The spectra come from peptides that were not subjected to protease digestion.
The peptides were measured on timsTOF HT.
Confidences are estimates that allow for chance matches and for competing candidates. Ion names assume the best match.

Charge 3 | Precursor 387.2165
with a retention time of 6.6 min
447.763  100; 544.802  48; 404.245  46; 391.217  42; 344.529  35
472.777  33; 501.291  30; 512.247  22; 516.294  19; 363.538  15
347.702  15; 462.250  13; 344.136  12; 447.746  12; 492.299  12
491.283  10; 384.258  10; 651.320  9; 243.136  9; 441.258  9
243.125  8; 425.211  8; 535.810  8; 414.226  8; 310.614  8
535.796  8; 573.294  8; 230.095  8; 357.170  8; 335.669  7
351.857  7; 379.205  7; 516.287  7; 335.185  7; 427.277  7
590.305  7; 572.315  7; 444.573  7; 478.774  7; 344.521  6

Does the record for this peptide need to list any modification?
Modifications to report: none.

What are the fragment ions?
y7^2 at 447.763; y9^2 at 544.802; y6^2 at 391.217; y8^3 at 344.529; y4 at 512.247; y8^2 at 516.294; y9^3 at 363.538; b5 at 492.299; y5-NH3 at 651.320; y3 at 425.211; y9-H2O^2 at 535.796; b4 at 379.205

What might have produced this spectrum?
{"AGHLLRSYRS": "firm"}